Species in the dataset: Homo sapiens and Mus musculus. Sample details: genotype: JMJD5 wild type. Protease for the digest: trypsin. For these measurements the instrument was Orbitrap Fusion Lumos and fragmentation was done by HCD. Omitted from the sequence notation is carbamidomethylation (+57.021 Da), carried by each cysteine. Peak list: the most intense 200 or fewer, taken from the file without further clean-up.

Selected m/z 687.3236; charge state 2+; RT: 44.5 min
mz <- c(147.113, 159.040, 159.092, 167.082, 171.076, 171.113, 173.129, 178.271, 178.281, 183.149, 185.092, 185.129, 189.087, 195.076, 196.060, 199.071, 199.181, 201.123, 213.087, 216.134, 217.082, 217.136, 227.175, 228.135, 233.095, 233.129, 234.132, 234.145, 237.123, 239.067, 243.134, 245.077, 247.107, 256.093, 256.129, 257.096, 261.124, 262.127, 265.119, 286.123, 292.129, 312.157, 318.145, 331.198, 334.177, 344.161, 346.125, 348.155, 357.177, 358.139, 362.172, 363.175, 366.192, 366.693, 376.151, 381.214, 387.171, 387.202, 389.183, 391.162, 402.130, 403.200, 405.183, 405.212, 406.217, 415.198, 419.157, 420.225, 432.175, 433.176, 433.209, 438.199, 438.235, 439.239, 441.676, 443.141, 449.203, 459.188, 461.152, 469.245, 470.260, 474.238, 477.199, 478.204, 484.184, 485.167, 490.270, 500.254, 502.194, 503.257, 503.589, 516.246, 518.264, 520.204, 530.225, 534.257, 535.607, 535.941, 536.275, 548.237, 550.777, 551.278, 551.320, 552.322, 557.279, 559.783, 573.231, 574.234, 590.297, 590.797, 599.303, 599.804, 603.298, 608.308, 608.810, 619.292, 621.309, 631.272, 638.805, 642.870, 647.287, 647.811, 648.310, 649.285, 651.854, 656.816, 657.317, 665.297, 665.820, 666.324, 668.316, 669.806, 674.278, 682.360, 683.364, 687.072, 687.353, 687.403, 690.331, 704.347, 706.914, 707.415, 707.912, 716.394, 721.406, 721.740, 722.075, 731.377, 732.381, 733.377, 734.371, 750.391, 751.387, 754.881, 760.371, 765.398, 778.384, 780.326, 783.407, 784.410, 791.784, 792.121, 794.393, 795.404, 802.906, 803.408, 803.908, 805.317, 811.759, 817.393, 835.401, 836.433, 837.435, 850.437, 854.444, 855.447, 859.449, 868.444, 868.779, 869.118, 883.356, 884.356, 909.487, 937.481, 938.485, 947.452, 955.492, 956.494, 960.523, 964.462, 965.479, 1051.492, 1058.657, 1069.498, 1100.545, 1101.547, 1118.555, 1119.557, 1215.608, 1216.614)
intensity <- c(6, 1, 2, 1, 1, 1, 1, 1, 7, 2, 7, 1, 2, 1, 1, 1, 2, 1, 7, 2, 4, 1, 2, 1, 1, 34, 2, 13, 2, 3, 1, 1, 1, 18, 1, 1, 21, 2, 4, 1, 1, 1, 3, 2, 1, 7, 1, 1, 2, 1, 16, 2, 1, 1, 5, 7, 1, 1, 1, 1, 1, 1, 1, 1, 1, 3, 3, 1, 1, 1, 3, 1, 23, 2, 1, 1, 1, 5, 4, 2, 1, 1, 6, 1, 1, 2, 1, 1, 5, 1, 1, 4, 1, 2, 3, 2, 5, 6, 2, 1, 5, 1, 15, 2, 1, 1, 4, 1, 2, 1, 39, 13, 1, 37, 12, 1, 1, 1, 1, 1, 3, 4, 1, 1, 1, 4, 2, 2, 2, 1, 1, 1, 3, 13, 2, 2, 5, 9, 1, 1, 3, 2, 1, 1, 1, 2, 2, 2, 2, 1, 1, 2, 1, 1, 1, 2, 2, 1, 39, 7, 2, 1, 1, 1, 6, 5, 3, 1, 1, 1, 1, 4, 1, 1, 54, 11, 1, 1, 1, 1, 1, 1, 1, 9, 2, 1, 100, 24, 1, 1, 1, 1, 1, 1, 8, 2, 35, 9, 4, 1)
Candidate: [Carbamyl]-DPYTATMIGFSK, 0.70
Peak labels: 147.113 y1, 159.040 b1, 171.113 internal-IG, 216.134 y2-18, 217.136 y2-18 iso1, 233.095 internal-TM, 233.129 internal-PY-28, 234.132 internal-PY-28 iso1, 234.145 y2, 237.123 internal-YT-28, 247.107 internal-YT-18, 256.093 b2, 257.096 b2 iso1, 261.124 internal-PY, 262.127 internal-PY iso1, 265.119 internal-YT, 292.129 internal-GFS, 344.161 internal-PYT-18, 362.172 internal-PYT, 363.175 internal-PYT iso1, 381.214 y3, 391.162 a3, 403.200 internal-TMIG, 405.183 internal-TATM, 405.212 internal-IGFS, 419.157 b3, 420.225 y4-18, 433.209 internal-PYTA, 438.235 y4, 439.239 y4 iso1, 469.245 y9-18^2, 502.194 b4-18, 520.204 b4, 534.257 internal-PYTAT, 550.777 y10-18^2, 551.278 y10-18^2 iso1, 551.320 y5, 552.322 y5 iso1, 559.783 y10^2, 573.231 b5-18, 574.234 b5-18 iso1, 599.303 y11-18^2, 599.804 y11-18^2 iso1, 608.308 y11^2, 608.810 y11^2 iso1, 665.297 internal-PYTATM, 674.278 b6-18, 682.360 y6, 683.364 y6 iso1, 765.398 y7-18, 783.407 y7, 784.410 y7 iso1, 805.317 b7-18, 836.433 y8-18, 837.435 y8-18 iso1, 854.444 y8, 855.447 y8 iso1, 937.481 y9-18, 938.485 y9-18 iso1, 955.492 y9, 956.494 y9 iso1, 1100.545 y10-18, 1101.547 y10-18 iso1, 1118.555 y10, 1119.557 y10 iso1, 1215.608 y11, 1216.614 y11 iso1